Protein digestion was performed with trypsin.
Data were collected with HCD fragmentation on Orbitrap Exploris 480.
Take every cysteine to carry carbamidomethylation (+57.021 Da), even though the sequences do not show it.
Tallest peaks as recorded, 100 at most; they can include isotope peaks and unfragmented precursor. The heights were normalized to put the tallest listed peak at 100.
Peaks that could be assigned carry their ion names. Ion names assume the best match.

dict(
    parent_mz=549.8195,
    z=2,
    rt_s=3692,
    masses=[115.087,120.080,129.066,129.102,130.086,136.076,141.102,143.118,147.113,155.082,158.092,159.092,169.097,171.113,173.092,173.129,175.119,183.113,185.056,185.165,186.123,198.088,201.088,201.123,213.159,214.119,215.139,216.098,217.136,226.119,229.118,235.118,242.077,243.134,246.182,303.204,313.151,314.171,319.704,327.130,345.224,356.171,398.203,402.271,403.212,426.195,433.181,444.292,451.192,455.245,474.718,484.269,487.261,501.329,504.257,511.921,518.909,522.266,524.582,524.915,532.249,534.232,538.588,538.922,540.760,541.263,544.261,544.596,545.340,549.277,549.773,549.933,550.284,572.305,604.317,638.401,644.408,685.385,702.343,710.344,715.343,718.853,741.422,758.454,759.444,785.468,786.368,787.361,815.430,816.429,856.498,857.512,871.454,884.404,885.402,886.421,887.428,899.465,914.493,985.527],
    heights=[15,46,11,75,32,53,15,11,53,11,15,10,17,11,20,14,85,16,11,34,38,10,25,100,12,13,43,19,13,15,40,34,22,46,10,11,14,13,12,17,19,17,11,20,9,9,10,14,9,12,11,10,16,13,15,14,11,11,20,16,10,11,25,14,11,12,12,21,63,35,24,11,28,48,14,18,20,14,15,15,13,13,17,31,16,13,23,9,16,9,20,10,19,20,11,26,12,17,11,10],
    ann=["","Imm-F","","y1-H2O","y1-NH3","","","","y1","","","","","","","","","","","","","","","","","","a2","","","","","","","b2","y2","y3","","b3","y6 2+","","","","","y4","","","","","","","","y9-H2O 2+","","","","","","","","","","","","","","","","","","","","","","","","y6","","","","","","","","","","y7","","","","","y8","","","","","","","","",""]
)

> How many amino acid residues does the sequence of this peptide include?
Peptide length = 10 residues.

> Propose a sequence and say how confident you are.
LEAFHVVGVK
Match confidence: 0.99